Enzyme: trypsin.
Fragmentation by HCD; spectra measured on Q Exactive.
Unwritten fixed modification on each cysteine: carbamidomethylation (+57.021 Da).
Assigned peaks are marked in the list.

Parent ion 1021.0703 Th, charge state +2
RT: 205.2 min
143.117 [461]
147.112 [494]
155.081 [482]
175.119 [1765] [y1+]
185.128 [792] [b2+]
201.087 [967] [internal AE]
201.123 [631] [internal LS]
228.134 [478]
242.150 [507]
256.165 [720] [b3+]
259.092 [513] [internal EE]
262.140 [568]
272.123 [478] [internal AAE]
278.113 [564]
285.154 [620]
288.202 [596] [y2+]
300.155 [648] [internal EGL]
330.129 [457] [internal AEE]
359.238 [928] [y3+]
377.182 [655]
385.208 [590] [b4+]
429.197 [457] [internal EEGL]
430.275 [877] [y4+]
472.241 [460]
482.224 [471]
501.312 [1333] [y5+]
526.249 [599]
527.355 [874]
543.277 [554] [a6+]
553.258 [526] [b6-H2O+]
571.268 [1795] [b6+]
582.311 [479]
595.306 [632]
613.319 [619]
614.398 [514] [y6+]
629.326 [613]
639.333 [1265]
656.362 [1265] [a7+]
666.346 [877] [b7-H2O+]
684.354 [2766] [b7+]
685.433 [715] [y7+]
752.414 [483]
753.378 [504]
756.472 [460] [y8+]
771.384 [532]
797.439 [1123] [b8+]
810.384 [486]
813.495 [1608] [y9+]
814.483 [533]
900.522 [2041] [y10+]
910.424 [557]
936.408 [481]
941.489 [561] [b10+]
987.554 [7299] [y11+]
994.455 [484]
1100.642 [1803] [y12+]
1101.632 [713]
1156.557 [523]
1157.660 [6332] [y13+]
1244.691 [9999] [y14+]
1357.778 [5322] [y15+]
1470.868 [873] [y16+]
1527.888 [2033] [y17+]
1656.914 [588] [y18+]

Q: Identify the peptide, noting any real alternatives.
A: LAAEEGLLSGISSGAALAAAIR, 0.99

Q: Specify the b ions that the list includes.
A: b2, b3, b4, b6, b7, b8 and b10.